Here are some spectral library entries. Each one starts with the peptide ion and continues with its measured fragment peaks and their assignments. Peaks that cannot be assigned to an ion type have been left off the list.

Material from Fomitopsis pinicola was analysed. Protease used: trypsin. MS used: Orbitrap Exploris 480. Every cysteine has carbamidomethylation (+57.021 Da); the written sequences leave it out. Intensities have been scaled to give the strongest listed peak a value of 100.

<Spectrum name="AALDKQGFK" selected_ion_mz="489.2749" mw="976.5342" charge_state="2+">
<mzs>835.466 722.383 607.355 480.262 453.754 418.238 256.167 147.113 143.082 130.086 129.102</mzs>
<intensities>46 87 42 51 31 56 17 62 39 33 100</intensities>
<label>"y7" "y6" "y5" "prec-H2O^2+" "y8^2+" "y7^2+" "b3" "y1" "b2" "y1-NH3" "y1-H2O"</label>
</Spectrum>
P(correct): 99%

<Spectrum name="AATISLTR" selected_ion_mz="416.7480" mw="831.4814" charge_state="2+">
<mzs>743.437 690.414 672.405 589.367 476.283 459.257 389.253 372.225 336.707 276.166 259.140 244.129 226.118 175.119 158.093 157.109 143.082</mzs>
<intensities>4 41 5 32 100 4 8 19 6 8 8 16 14 19 3 3 65</intensities>
<label>"y7-H2O" "y6" "y6-H2O" "y5" "y4" "y4-NH3" "y3" "y3-NH3" "y6-H2O^2+" "y2" "y2-NH3" "b3" "b3-H2O" "y1" "y1-NH3" "y1-H2O" "b2"</label>
</Spectrum>
P(correct): 99%

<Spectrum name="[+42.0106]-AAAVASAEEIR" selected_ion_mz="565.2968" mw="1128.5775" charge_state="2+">
<mzs>945.505 874.459 856.455 775.394 758.364 757.389 704.356 617.325 546.289 417.241 355.199 327.202 288.203 271.178 256.129 243.135 242.149 228.134 215.139 185.092 175.119 171.113 143.118 143.082</mzs>
<intensities>8 40 3 89 4 3 43 12 9 4 19 3 11 3 100 10 5 15 8 78 21 6 14 4</intensities>
<label>"y9" "y8" "y8-H2O" "y7" "y7-NH3" "y7-H2O" "y6" "y5" "y4" "y3" "b4" "a4" "y2" "y2-NH3" "b3" "internal EI" "internal AAV" "a3" "internal EI-CO" "b2" "y1" "internal AV" "internal AV-CO" "internal AA"</label>
</Spectrum>
P(correct): 99%

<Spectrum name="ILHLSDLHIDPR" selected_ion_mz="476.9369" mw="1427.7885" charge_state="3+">
<mzs>1065.564 952.483 792.453 679.379 637.345 579.323 500.284 479.258 465.264 453.209 401.550 375.716 366.179 364.233 338.181 319.173 272.172 255.145 254.159 251.150 227.175 223.155 201.124 199.181 175.119 158.092</mzs>
<intensities>1 3 2 5 2 2 3 5 1 10 4 1 7 10 1 1 100 4 2 19 2 9 2 8 10 2</intensities>
<label>"y9" "y8" "b7" "b6" "y5" "b10^2+" "y4" "internal DLHI" "b8^2+" "internal HLSD" "y10^3+" "y6^2+" "internal DLH" "b3" "internal HLS" "y5^2+" "y2" "y2-NH3" "y2-H2O" "internal LH" "b2" "internal LH-CO" "internal LS" "a2" "y1" "y1-NH3"</label>
</Spectrum>
P(correct): 99%